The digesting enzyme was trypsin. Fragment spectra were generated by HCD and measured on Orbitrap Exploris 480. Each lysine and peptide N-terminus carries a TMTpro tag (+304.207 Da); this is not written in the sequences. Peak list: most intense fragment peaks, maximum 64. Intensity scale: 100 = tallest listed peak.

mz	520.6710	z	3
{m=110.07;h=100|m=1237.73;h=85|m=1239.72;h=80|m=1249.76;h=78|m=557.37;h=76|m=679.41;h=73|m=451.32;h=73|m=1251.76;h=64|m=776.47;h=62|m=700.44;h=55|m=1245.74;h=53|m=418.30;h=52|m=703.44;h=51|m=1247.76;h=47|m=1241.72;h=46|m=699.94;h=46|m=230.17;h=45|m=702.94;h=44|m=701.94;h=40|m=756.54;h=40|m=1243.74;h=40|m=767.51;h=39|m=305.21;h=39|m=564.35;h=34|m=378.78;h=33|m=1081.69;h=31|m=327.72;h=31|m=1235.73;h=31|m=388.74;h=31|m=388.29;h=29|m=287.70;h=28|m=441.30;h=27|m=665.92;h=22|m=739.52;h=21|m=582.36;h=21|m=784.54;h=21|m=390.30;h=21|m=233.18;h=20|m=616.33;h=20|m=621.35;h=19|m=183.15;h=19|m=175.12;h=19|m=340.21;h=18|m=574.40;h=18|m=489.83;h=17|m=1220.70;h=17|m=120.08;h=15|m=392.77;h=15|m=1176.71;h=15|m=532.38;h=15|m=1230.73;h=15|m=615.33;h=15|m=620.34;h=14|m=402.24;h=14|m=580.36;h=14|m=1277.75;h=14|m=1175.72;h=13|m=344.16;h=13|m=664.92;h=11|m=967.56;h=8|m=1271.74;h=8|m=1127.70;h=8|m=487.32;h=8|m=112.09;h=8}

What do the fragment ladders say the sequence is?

The neutral mass is 1558.991 Da for the 3+ precursor at m/z 520.6710.

y ladder, read from the C-terminal end, beginning with water plus a proton (19.018):
y1 451.32: +432.30 = K(+304.21)
y2 582.36: +131.04 = M
y3 679.41: +97.05 = P
y4 776.47: +97.06 = P
Gap between the last y ion and the whole peptide (MH+): 783.53 = a stretch that the mass alone does not identify

Starting from a proton (1.007), the b series reads from the N-terminus:
b1 418.30: +417.29 = L/I with the terminal +304.21
b2 574.40: +156.10 = R
b4 784.54: +210.14 = a mass that would fit L/I + P

So far the sequence reads LR{210.14}PPMK, with masses in place of the unread parts. Any L could be I.

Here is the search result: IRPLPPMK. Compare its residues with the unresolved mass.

Gap 210.14 -> PL (210.137)
The whole peptide comes to 1558.988 Da, against 1558.991 measured.

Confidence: 99%
Annotated peaks: y1 at 451.32; y2 at 582.36; y3 at 679.41; y3^2 at 340.21; y4 at 776.47; y4^2 at 388.74; b1 at 418.30; b2 at 574.40; b2^2 at 287.70; b4 at 784.54; b4^2 at 392.77; b5^2 at 441.30; b6^2 at 489.83; y2-H2O at 564.35; b2-NH3 at 557.37; b3-NH3^2 at 327.72; b4-NH3 at 767.51; a1 at 390.30; a4 at 756.54; Imm-R-NH3 at 112.09; whole tag at 305.21